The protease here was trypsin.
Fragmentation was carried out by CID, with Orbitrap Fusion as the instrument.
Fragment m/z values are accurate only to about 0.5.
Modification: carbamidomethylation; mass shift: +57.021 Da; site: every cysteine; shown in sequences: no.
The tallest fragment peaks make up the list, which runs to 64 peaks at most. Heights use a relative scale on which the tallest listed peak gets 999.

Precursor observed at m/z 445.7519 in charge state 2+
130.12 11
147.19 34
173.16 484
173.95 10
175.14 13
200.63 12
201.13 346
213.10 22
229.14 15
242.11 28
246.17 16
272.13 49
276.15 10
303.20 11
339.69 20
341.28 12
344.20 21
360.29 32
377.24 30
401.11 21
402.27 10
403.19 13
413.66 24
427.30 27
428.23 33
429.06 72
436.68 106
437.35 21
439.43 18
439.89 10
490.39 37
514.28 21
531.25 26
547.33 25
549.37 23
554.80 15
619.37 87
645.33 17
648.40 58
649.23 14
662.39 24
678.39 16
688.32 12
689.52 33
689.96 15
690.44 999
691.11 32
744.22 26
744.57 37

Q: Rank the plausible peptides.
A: SLAEIMVK
Match probability: 99%

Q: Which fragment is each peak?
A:
147.19	y1
173.16	a2
201.13	b2
272.13	b3
360.29	y3-17
377.24	y3
401.11	b4
436.68	parent-18^2
490.39	y4
514.28	b5
619.37	y5
690.44	y6
744.57	b7

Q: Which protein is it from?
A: RNA helicase (AB1Y20_023078, A0AB34JG25), residues 488 to 495.

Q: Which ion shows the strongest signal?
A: m/z: 690.44 | Ion: y6 | Description: the last 6 residues (AEIMVK), charge 1+

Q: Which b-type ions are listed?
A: b2, b3, b4, b5 and b7.

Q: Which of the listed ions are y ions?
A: y1, y3, y4, y5 and y6.